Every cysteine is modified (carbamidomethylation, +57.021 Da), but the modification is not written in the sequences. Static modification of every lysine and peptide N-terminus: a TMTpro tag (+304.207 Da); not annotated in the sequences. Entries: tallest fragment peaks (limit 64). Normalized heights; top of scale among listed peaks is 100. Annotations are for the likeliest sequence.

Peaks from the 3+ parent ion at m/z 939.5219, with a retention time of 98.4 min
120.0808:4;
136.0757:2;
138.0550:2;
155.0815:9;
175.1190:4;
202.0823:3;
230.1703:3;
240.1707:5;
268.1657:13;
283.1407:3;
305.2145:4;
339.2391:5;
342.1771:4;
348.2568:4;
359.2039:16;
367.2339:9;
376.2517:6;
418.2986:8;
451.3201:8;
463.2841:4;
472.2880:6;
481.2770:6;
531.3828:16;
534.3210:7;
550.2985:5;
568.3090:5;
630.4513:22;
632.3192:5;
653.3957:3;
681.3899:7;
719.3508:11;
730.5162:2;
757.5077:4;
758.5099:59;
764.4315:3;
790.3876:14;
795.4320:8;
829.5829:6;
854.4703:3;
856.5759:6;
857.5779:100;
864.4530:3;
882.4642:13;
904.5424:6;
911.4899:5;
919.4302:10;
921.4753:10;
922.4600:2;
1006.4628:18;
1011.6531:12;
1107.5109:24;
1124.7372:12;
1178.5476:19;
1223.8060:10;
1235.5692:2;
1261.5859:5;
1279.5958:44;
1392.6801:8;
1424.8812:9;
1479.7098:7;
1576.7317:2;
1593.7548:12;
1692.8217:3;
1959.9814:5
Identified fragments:
- y1 +R, 175.1190
- y3 +PS, 359.2039
- y4 +L, 472.2880
- y5 +C, 632.3192
- y6 +S, 719.3508
- y7 +A, 790.3876
- y8 +E, 919.4302
- y9 +S, 1006.4628
- y10 +T, 1107.5109
- y11 +A, 1178.5476
- y12 +T, 1279.5958
- y13 +I, 1392.6801
- y14 +S, 1479.7098
- y15 +N, 1593.7548
- y16 +V, 1692.8217
- y19 +PGL, 1959.9814
- b1 +L, 418.2986
- b2 +L, 531.3828
- b3 +V, 630.4513
- b4 +Q, 758.5099
- b5 +V, 857.5779
- b7 +PG, 1011.6531
- b8 +L, 1124.7372
- b9 +V, 1223.8060
- b11 +NS, 1424.8812
- y3-NH3, 342.1771
- y12-H2O, 1261.5859
- y15-NH3, 1576.7317
- a4, 730.5162
- a5, 829.5829
- int. PG, 155.0815
- int. NS, 202.0823
- int. PGL, 268.1657
- int. VPGL, 367.2339
- int. PGLVN, 481.2770
- int. PGLVNS, 568.3090
- tag ion, 305.2145
Candidate peptides:
1) LLVQVPGLVNSITATSEASCLPSR (0.99)
Molecular formula: C116[13C]7H211N31[15N]2O39S | Calculated monoisotopic mass: 2815.5438 Da | Precursor error: +0.0 ppm | Intensity explained: 79% | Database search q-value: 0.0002 | Protein match: Centriolar satellite-associated tubulin polyglutamylase complex regulator 1 (Cstpp1, Q5M9F0) | Location: 274-297 | Measured neutral mass: 2815.544 Da

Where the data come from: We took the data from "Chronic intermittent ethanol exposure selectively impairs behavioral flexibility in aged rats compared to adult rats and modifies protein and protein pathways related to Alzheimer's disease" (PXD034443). The sample derives from Rattus norvegicus. Recorded for this sample: material: hippocampus; time: young adult (8 weeks old at start); tmt mix: ethanol gavage and water gavage rats; fraction: 21. Enzyme: trypsin. The mass spectrometer was Q Exactive HF.